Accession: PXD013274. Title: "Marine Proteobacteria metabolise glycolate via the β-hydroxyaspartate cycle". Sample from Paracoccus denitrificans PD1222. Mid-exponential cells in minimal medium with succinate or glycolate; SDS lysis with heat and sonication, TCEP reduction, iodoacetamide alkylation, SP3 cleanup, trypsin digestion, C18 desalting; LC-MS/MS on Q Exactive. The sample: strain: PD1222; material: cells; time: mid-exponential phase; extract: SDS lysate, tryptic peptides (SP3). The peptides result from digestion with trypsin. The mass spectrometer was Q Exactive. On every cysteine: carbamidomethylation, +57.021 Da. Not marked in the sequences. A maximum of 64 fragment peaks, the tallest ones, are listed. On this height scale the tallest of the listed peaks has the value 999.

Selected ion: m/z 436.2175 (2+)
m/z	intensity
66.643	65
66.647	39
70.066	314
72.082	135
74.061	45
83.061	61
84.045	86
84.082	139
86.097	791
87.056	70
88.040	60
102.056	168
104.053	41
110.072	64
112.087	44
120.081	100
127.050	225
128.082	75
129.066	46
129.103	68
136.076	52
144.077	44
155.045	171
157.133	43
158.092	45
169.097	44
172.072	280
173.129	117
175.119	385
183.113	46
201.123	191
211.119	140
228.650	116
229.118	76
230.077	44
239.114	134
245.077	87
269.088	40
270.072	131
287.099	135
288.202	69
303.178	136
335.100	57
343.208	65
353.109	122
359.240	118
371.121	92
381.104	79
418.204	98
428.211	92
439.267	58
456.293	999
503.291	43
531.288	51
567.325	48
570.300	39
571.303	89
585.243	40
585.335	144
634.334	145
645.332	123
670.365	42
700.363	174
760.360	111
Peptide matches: {"GNDEPALR": 0.99}
Modifications: none | Molecular formula: C35H58N12O14 | Monoisotopic mass: 870.4195 Da | Backbone bonds with an ion: 6 of 7 | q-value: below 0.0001 | Protein match: Arginine--tRNA ligase (argS, A1B373) | Residues the ladder does not order: G1-N2
Assignments:
175.119: y1
288.202: y2
359.240: y3
456.293: y4
228.650: y4^2+
585.335: y5
700.363: y6
172.072: b2
287.099: b3
158.092: y1-NH3
439.267: y4-NH3
567.325: y5-H2O
155.045: b2-NH3
269.088: b3-H2O
270.072: b3-NH3
144.077: a2
169.097: internal PA
230.077: internal ND
245.077: internal DE
70.066: imm. P
84.045: imm. E-H2O
86.097: imm. L/I
87.056: imm. N
88.040: imm. D
102.056: imm. E
112.087: imm. R-NH3